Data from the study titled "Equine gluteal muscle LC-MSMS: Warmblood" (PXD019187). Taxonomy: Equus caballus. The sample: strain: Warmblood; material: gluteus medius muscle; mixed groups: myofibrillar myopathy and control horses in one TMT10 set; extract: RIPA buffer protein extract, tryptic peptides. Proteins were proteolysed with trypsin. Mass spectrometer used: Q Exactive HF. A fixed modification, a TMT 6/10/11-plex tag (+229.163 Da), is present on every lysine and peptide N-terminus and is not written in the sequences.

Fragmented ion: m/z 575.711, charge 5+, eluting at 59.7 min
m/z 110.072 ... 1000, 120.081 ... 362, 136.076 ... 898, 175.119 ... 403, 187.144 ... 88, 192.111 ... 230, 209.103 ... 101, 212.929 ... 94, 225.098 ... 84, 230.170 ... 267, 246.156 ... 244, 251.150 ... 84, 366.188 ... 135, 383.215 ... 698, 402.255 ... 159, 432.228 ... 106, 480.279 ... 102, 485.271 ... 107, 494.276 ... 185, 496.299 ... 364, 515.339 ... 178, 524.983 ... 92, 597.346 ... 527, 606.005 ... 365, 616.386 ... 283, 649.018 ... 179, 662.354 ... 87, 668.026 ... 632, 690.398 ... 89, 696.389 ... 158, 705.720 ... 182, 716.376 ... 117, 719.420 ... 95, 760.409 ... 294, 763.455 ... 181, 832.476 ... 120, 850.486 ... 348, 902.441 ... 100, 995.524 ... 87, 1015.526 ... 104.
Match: ATLTFSHLNKEDEGLYTIHAR 0.99
Intensity explained: 88%; Bonds covered: 15 of 20; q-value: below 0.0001; Protein match: Myomesin-1 (MYOM1, A0A9L0SLX0); Organism: Equus caballus
Fragment ions: H immonium (110.07) | F immonium (120.08) | Y immonium (136.08) | y1+ (175.12) | y3++ (192.11) | internal HA (209.10) | internal SH (225.10) | whole tag (230.17) | y2+ (246.16) | internal HL (251.15) | y3-NH3+ (366.19) | y3+ (383.22) | b2+ (402.26) | b7-H2O++ (485.27) | b7++ (494.28) | y4+ (496.30) | b3+ (515.34) | y5+ (597.35) | b12+++ (606.01) | b4+ (616.39) | b13+++ (649.02) | b14+++ (668.03) | b15+++ (705.72) | internal NKED (716.38) | y6+ (760.41) | b5+ (763.46) | b6-H2O+ (832.48) | b6+ (850.49)